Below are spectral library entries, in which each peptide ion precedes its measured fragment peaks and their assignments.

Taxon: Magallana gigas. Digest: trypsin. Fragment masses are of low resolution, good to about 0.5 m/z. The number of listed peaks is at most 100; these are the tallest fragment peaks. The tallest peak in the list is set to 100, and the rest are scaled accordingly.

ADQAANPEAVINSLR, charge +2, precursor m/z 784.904
315.21 3 b3
323.20 1
355.23 1
368.18 1
369.28 2
375.31 3 y3
380.22 2
386.25 4 b4
412.23 1
422.22 1
429.20 1
439.23 4 b5-H2O
440.25 3
443.29 1
457.23 8 b5
458.26 2 b5+i
472.24 1
489.31 13 y4
490.26 2 y4+i
491.22 1
509.22 1
519.21 3
526.21 3
536.20 4
537.18 5
553.26 4 b6-H2O
554.21 12 b6-NH3
555.22 2 b6-NH3+i
571.29 19 b6
572.26 4 b6+i
602.38 19 y5
603.41 4 y5+i
607.47 1
612.43 2
646.08 2
647.15 1
668.05 2
682.78 1
683.48 2 y6-H2O
684.35 1 y6-H2O+i
691.85 5 y13(2+)
692.50 3
701.47 11 y6
702.47 3 y6+i
705.47 1
732.27 2
739.58 1
740.72 3
741.35 2
749.90 5
753.44 1
754.60 1
757.50 1
761.69 1
762.67 2
763.57 2
765.65 1
766.60 9
767.53 10
768.47 2
770.10 2
772.50 10 y7
773.51 2 y7+i
775.23 9
776.07 15 parent-H2O(2+)
797.29 1
851.36 3 b9-NH3
863.52 2
868.40 5 b9
869.46 2 b9+i
901.56 3 y8
949.43 2
950.42 4 b10-NH3
951.46 2 b10-NH3+i
962.43 2
963.56 2
967.45 11 b10
968.44 4 b10+i
981.51 2 y9-NH3
982.51 1 y9-NH3+i
996.49 1
998.55 100 y9
999.52 31 y9+i
1000.26 2
1063.56 3 b11-NH3
1080.48 7 b11
1081.54 3 b11+i
1095.62 1
1109.49 1
1112.59 30 y10
1113.60 12 y10+i
1183.63 9 y11
1184.61 4 y11+i
1194.51 3 b12
1199.63 2
1213.59 1
1254.59 4
1255.67 2
1326.73 4
1394.71 1
Estimated probability: 99%

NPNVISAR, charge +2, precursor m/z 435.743
175.16 2
186.19 2
195.08 3 b2-NH3
212.17 4 b2
214.22 2
246.22 2
291.26 1
292.26 1
306.36 1
308.25 2 b3-H2O
309.22 2
318.08 3
321.70 2
322.92 1
326.05 2
330.42 3
333.30 9 y3
334.36 1
336.28 1
346.61 1
370.52 2
371.41 3
372.40 1
378.91 37 y7(2+)
380.14 4
383.49 2
386.10 1
388.58 1
391.41 2
392.37 1
396.04 1
397.18 3
397.99 3
400.17 2
402.46 4
403.33 2
404.32 1
405.28 2
407.24 4 b4-H2O
408.32 10 b4-NH3
409.40 3 b4-NH3+i
410.51 2
413.65 2
414.61 3
415.54 1
417.47 6
418.66 22
419.32 7
420.27 2
421.18 2
422.35 1
423.91 28
425.32 13 b4
427.01 100 parent-H2O(2+)
427.85 12
429.24 11 y4-NH3
429.98 4
446.34 35 y4
447.36 5 y4+i
462.23 1
472.35 1
478.61 3
488.64 1
490.59 1
494.33 1
502.71 2
503.40 2
512.44 1
513.61 2
514.47 2
519.18 1
521.15 2
522.24 2
527.34 1
528.46 3
529.38 1
531.41 6
532.34 1
534.31 2
538.39 4 b5
539.33 2
543.03 5
543.99 2
545.34 9 y5
546.30 3 y5+i
547.03 1
553.64 1
559.23 2
560.52 2
578.60 3
579.39 1
588.38 1
596.12 2
621.49 1
628.39 2
629.46 1
630.57 3
642.42 1
659.43 8 y6
660.43 2 y6+i
Estimated probability: 99%